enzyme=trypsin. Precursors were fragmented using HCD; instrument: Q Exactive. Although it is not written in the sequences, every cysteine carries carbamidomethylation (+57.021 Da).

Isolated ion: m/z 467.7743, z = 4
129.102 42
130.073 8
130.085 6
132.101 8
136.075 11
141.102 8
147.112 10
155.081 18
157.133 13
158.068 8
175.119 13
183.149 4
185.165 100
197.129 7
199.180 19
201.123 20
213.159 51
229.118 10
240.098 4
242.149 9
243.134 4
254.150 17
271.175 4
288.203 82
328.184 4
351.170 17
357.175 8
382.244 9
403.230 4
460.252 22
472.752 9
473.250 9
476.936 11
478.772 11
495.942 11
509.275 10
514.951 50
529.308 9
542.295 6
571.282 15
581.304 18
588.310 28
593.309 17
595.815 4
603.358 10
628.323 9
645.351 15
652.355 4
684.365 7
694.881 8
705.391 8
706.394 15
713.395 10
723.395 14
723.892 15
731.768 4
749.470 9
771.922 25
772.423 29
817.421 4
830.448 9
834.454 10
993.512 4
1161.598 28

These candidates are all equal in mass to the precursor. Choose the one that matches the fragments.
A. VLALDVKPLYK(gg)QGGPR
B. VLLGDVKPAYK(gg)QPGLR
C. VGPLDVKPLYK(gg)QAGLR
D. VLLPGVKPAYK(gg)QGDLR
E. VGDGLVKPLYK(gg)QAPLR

Select D (VLLPGVKPAYK(gg)QGDLR).

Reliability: very strong
Peak identities: 185.165 [a2], 288.203 [y2], 213.159 [b2], 514.951 [y13(3+)], 772.423 [y13(2+)+i], 1161.598 [y9], 588.310 [y5], 771.922 [y13(2+)], 460.252 [y4], 201.123 [internal-DL-CO], 581.304 [y9(2+)], 155.081 [internal-PG], 254.150 [internal-PGV], 645.351 [y10(2+)], 723.892 [y12(2+)+i], 571.282 [y5-NH3], 723.395 [y12(2+)], 175.119 [y1], 136.075 [Imm-Y], 229.118 [internal-DL], 382.244 [internal-PGVK], 830.448 [y6], 694.881 [y11(2+)], 993.512 [y7], 403.230 [y3], 271.175 [y2-NH3]